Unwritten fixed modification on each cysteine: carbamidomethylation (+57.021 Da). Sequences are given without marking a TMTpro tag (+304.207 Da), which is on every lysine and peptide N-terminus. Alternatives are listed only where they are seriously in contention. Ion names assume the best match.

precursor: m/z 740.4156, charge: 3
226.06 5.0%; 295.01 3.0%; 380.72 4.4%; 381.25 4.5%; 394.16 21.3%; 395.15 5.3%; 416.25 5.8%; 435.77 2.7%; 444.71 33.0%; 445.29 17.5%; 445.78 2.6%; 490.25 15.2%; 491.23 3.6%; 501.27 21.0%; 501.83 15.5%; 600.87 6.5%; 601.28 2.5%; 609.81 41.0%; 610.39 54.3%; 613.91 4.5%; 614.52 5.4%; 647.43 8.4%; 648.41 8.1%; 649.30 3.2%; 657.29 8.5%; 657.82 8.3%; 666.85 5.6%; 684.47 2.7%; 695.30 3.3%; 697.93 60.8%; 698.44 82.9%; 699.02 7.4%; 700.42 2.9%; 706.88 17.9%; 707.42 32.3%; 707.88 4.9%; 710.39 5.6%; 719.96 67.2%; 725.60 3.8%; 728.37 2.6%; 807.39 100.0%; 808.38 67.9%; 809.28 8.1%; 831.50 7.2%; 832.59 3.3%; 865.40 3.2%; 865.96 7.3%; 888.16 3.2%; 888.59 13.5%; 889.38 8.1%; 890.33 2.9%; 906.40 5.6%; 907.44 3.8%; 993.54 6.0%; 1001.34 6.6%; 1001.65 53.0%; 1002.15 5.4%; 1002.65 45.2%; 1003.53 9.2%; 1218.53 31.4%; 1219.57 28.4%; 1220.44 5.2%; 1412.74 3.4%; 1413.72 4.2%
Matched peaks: [(490.25, "y4"), (491.23, "y4 isotope"), (501.27, "b8++"), (600.87, "y11-H2O++"), (609.81, "y11++"), (613.91, "b10++"), (647.43, "b4"), (657.29, "b11++ or y12-H2O++"), (697.93, "b12-H2O++"), (707.42, "b12++"), (710.39, "y6"), (807.39, "y7"), (831.50, "b6"), (832.59, "b6 isotope"), (865.40, "b15++"), (888.59, "b7"), (906.40, "y8"), (993.54, "y9"), (1001.65, "b8"), (1218.53, "y11"), (1219.57, "y11 isotope"), (1412.74, "b12")]
Best hit: TAGILAGLPQSVPGYSIDR, probability 99%
PTMs: only the fixed ones | Chemical formula: C93[13C]7H164N24[15N]2O30 | Calculated monoisotopic mass: 2218.2282 Da | Precursor mass error: -1.5 ppm | Matched intensity: 44% | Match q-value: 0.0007 | Measured neutral mass: 2218.225 Da

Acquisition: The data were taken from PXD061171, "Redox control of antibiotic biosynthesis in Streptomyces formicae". Sampled organism(s): Streptomyces formicae. The sample: material: whole-cell biomass; medium: SFM agar; time: 5 days growth. The enzyme used for digestion was trypsin. Acquisition: CID on Orbitrap Eclipse. Low-resolution MS/MS; allow 0.5 m/z on fragment masses.